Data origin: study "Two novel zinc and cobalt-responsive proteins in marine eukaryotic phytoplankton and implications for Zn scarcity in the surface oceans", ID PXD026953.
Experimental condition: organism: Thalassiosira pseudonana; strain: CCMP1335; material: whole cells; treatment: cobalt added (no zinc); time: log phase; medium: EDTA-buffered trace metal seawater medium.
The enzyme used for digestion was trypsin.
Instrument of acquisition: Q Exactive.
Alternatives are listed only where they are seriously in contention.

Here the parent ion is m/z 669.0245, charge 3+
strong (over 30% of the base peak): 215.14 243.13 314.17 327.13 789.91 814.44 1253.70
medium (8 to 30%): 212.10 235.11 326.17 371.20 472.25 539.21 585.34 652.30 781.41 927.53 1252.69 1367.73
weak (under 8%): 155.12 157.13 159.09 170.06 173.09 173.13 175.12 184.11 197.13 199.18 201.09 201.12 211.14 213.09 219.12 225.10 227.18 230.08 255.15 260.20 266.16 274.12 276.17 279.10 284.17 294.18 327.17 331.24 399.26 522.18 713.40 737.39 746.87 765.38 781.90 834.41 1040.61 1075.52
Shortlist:
  LEALPNDPDLLTQLTSHK, confident
Modifications: none; Calculated monoisotopic mass: 2004.0528 Da; Intensity explained: 83%; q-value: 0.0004; From protein: Metalloprotease (ftsH, B8BVM2); Order not shown by the fragments: L1-E2, P5-N6, P8-D9, H17-K18
Assigned peaks:
284.17,y2
371.20,y3
472.25,y4
585.34,y5
713.40,y6
814.44,y7
927.53,y8
1040.61,y9
1252.69,y11
1367.73,y12
789.91,y14++
243.13,b2
314.17,b3
266.16,y2-H2O
215.14,a2
173.09,int(EA-CO)
184.11,int(PN-CO)
199.18,int(LL-CO)
201.09,int(EA)
211.14,int(LP)
212.10,int(PN)
213.09,int(DP)
225.10,int(SH)
227.18,int(LL)
230.08,int(ND)
326.17,int(PDL)
327.13,int(PND)
539.21,int(PNDPD)
652.30,int(PNDPDL)
1253.70,y11 isotope